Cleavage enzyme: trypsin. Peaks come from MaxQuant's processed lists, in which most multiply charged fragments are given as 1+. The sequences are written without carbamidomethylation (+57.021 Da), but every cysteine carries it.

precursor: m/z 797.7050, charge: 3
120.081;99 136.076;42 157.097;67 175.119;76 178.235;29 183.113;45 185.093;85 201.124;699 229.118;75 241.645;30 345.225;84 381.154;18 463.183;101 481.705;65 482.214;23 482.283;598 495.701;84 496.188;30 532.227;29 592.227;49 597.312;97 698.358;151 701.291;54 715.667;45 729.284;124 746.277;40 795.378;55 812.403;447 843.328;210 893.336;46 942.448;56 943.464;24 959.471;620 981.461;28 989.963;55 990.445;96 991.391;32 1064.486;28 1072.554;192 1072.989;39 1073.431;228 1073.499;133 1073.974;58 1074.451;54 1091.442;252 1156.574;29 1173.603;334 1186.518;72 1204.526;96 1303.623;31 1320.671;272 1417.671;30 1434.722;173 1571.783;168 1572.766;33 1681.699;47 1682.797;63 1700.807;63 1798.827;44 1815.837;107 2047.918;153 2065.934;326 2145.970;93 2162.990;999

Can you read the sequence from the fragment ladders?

For precursor m/z 797.7050 and charge 3+: neutral mass 2390.093 Da.

Here is the y series, read from the C-terminus and starting from water plus a proton (19.018):
y1 175.119: +156.101 = R
y3 345.225: +170.106 = a gap that could be A + V, or G + L/I
y4 482.283: +137.058 = H
y5 597.312: +115.029 = D
y6 698.358: +101.046 = T
y7 812.403: +114.045 = N
y8 959.471: +147.068 = F
y9 1072.554: +113.083 = L/I
y10 1173.603: +101.049 = T
y11 1320.671: +147.068 = F
y12 1434.722: +114.051 = N
y13 1571.783: +137.061 = H
y14 1700.807: +129.024 = E
y15 1815.837: +115.030 = D
y17 2065.934: +250.097 = a gap that could be S + Y
y18 2162.990: +97.056 = P
From: last y ion; to: whole peptide (MH+); difference: 228.11 = a gap that could be D + L/I, or E + V, or M + P

So far the sequence reads {228.11}P{250.097}DEHNFTLFNTDH{170.106}R, with masses in place of the unread parts. Read L as L or I.

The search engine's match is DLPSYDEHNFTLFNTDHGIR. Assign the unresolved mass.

228.11: DL, 228.111 by calculation
250.097: SY, 250.095 by calculation
170.106: GI, 170.106 by calculation
The whole peptide comes to 2390.093 Da, against 2390.093 measured.

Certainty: 0.99
Annotated peaks: y1 175.119 | y3 345.225 | y4 482.283 | y4^2 241.645 | y5 597.312 | y6 698.358 | y7 812.403 | y8 959.471 | y9 1072.554 | y10 1173.603 | y11 1320.671 | y12 1434.722 | y13 1571.783 | y14 1700.807 | y15 1815.837 | y16^2 989.963 | y17 2065.934 | y18 2162.990 | b2 229.118 | y7-17 795.378 | y8-17 942.448 | y10-17 1156.574 | y12-17 1417.671 | y14-18 1682.797 | y15-17 1798.827 | y17-18 2047.918 | y18-17 2145.970 | y18-18^2 1072.989 | y18-17^2 1073.499 | a2 201.124 | internal-PS-28 157.097 | internal-PS 185.093 | internal-EHN 381.154 | internal-PSYD 463.183 | internal-PSYDE 592.227 | internal-PSYDEH 729.284 | Imm-F 120.081 | Imm-Y 136.076